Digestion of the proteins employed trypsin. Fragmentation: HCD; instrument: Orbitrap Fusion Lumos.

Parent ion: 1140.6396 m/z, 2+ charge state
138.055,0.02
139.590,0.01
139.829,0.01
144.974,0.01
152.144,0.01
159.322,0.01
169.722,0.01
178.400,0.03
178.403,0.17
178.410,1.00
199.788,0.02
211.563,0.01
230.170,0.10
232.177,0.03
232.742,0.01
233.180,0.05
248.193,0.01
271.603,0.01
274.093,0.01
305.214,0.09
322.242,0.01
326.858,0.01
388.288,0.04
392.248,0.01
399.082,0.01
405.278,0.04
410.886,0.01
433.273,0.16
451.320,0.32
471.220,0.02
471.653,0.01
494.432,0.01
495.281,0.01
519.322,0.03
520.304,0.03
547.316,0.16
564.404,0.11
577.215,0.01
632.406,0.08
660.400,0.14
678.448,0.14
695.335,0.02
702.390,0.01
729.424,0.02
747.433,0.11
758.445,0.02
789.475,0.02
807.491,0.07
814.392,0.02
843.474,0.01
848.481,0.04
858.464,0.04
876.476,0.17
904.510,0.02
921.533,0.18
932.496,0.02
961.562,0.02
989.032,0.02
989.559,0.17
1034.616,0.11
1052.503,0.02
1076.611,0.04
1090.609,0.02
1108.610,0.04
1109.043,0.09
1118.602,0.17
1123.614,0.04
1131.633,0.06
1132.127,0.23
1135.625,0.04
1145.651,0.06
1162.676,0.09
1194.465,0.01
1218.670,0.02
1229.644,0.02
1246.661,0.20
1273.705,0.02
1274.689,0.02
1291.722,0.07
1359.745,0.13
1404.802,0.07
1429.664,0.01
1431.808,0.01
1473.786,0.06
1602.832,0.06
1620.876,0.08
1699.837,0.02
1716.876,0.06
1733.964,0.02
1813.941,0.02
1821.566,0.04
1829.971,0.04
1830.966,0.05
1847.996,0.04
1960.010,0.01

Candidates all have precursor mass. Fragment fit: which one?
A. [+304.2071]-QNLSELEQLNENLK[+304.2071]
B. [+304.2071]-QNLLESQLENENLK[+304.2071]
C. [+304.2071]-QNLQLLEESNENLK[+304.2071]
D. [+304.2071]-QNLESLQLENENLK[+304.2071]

It's A: [+304.2071]-QNLSELEQLNENLK[+304.2071].

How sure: 0.99
Assigned peaks: 451.320 -> y1, 564.404 -> y2, 678.448 -> y3, 807.491 -> y4, 921.533 -> y5, 1034.616 -> y6, 1162.676 -> y7, 1291.722 -> y8, 1404.802 -> y9, 1620.876 -> y11, 1733.964 -> y12, 1847.996 -> y13, 433.273 -> b1, 547.316 -> b2, 660.400 -> b3, 747.433 -> b4, 876.476 -> b5, 989.559 -> b6, 1118.602 -> b7, 1246.661 -> b8, 1359.745 -> b9, 1473.786 -> b10, 1602.832 -> b11, 1716.876 -> b12, 1829.971 -> b13, 789.475 -> y4-H2O, 904.510 -> y5-NH3, 1145.651 -> y7-NH3, 1273.705 -> y8-H2O, 1274.689 -> y8-NH3, 1830.966 -> y13-NH3, 729.424 -> b4-H2O, 858.464 -> b5-H2O, 1229.644 -> b8-NH3, 1699.837 -> b12-NH3, 405.278 -> a1, 519.322 -> a2, 632.406 -> a3, 848.481 -> a5, 961.562 -> a6, 1090.609 -> a7, 1218.670 -> a8, 1131.633 -> prec-H2O^2, 1132.127 -> prec-NH3^2, 471.220 -> int LNEN, 305.214 -> tag ion